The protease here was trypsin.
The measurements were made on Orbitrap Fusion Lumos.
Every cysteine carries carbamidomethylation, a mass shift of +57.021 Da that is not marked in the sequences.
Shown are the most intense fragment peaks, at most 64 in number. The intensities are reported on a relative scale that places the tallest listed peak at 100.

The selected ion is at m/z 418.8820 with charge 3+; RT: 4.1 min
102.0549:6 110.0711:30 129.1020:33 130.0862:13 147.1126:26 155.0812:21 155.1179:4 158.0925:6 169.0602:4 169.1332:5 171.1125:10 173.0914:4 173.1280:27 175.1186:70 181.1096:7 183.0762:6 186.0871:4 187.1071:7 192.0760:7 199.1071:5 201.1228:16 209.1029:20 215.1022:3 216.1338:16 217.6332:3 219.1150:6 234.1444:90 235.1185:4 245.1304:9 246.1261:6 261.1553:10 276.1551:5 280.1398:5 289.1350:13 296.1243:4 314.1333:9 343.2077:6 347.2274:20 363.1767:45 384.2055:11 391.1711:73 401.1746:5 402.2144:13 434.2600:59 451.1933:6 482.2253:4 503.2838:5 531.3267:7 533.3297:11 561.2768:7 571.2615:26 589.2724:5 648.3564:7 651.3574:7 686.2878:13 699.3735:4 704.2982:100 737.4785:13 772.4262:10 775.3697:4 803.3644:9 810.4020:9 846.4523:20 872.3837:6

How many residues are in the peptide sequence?
Residue count: 12.

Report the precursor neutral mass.
Neutral mass: 1253.624 Da; formula: (m/z − 1.00728) × 3.

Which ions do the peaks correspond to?
147.1126 is y1 | 234.1444 is y2 | 347.2274 is y3 | 434.2600 is y4 | 217.6332 is y4(2+) | 533.3297 is y5 | 648.3564 is y6 | 846.4523 is y8 | 129.1020 is y1-H2O | 130.0862 is y1-NH3 | 216.1338 is y2-H2O | 183.0762 is b2-H2O | 391.1711 is b4-H2O | 589.2724 is b6-H2O | 704.2982 is b7-H2O | 803.3644 is b8-H2O | 102.0549 is a1 | 173.0914 is a2 | 171.1125 is int(PT-CO) | 173.1280 is int(SI-CO) | 181.1096 is int(AH-CO) | 187.1071 is int(VS) | 199.1071 is int(PT) | 201.1228 is int(SI) | 209.1029 is int(AH) | 215.1022 is int(DV) | 235.1185 is int(HP) | 280.1398 is int(AAH) | 296.1243 is int(PTD-H2O) | 314.1333 is int(PTD) | 451.1933 is int(HPTD) | 110.0711 is H immonium

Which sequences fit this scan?
EAAHPTDVSISK (confidence 0.99)

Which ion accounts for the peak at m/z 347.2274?
m/z 347.2274 is y3: the last 3 residues (ISK), charge 1+.

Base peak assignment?
The peak at m/z 704.2982 belongs to b7-H2O, i.e. the first 7 residues (EAAHPTD), charge 1+ after loss of water.